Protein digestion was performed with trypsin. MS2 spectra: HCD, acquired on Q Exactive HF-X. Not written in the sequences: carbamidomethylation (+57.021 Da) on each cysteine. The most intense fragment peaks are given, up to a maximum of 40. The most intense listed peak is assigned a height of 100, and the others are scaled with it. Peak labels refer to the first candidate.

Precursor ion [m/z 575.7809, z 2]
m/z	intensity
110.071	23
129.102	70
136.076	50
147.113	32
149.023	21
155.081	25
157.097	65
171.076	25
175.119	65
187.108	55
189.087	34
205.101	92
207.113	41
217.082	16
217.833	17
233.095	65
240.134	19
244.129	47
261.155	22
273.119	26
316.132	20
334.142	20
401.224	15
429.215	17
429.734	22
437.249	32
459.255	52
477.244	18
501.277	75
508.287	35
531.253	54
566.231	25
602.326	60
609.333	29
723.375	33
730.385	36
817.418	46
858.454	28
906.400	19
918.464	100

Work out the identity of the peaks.
m/z 175.12: y1
m/z 501.28: y5
m/z 602.33: y6
m/z 730.39: y7
m/z 817.42: y8
m/z 918.46: y9
m/z 233.10: b2
m/z 334.14: b3
m/z 316.13: b3-H2O
m/z 205.10: a2
m/z 240.13: internal PAA

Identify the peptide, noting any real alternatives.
{"TMTSQTPAASR": 0.99}

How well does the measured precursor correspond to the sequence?
Theoretical m/z 575.7797; mass error +2.1 ppm.

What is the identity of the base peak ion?
At m/z 918.464 the ion is y9, which denotes the last 9 residues (TSQTPAASR), charge 1+.